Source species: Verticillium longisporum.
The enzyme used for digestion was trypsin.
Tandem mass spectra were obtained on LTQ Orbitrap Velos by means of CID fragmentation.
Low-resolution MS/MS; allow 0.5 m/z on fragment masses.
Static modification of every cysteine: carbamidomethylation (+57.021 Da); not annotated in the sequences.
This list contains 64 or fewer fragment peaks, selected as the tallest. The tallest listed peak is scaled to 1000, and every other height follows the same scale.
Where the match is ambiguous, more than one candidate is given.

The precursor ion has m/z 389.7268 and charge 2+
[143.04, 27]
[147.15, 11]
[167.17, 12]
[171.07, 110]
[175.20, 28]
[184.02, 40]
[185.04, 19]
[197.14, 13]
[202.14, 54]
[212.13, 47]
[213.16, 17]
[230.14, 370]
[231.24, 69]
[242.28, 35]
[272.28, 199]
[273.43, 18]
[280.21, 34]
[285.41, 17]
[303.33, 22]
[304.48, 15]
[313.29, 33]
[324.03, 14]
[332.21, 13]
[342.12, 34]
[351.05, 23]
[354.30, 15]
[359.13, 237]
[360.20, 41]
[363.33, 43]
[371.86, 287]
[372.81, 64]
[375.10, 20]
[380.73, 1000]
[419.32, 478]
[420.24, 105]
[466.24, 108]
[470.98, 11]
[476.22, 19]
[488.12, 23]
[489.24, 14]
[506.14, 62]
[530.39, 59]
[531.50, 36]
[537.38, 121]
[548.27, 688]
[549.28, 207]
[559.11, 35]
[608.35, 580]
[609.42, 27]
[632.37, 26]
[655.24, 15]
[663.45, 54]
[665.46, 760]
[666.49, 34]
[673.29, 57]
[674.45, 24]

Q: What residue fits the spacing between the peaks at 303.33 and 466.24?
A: The observed gap, 162.91, agrees with the residue mass of tyrosine (Y), 163.06.

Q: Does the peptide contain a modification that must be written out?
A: No, none to report.

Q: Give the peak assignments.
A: 143.04 a2; 147.15 y1; 171.07 b2; 242.28 b3; 303.33 y3; 313.29 b4; 380.73 p-H2O++; 466.24 y4; 537.38 y5; 608.35 y6; 609.42 y6 isotope; 632.37 b7; 665.46 y7; 666.49 y7 isotope

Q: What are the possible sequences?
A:
  IGAAYGVK | firm

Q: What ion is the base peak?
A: That peak, m/z 380.73, is p-H2O++: the whole peptide after loss of water.

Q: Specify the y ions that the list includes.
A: y1, y3, y4, y5, y6 and y7.

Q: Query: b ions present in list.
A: b2, b3, b4 and b7.